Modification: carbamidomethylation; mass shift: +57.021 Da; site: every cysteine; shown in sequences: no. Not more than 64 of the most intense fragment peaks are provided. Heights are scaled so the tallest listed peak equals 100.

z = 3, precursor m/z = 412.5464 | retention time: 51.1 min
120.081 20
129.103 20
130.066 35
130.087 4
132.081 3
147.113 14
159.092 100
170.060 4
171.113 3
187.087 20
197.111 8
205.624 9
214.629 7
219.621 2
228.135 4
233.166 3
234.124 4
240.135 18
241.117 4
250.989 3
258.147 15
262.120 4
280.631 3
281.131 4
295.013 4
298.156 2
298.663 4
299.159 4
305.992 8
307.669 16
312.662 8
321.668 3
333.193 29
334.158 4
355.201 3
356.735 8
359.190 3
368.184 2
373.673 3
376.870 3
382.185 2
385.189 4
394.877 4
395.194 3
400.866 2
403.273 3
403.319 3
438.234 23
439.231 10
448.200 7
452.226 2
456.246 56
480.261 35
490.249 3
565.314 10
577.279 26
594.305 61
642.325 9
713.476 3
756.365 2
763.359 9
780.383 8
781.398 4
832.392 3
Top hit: KEPTWNFWK
Probability correct: 0.99
PTMs: none | Formula: C61H82N14O14 | Mass error: +3.1 ppm | Bonds covered: 7 of 8 | Protein match: Glutathione peroxidase 7 (GPX7, Q96SL4) | Residues: 138-146 | Organism: Homo sapiens | Order not fixed by the main ion series: K1-E2
Identified fragments:
| m/z | ion |
|---|---|
| 120.081 | immonium F |
| 129.103 | y1-H2O |
| 130.087 | y1-NH3 |
| 147.113 | y1 |
| 159.092 | immonium W |
| 219.621 | b4-H2O^2 |
| 234.124 | internal-NF-CO |
| 240.135 | b2-H2O |
| 241.117 | b2-NH3 |
| 258.147 | b2 |
| 262.120 | internal-NF |
| 312.662 | b5-H2O^2 |
| 321.668 | b5^2 |
| 333.193 | y2 |
| 334.158 | internal-FW |
| 355.201 | b3 |
| 382.185 | y5-NH3^2 |
| 385.189 | internal-PTW |
| 438.234 | b4-H2O |
| 448.200 | internal-WNF |
| 452.226 | b7^2 |
| 456.246 | b4 |
| 480.261 | y3 |
| 577.279 | y4-NH3 |
| 594.305 | y4 |
| 642.325 | b5 |
| 756.365 | b6 |
| 763.359 | y5-NH3 |
| 780.383 | y5 |

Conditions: The specimen is from Homo sapiens. Fragmentation technique: HCD.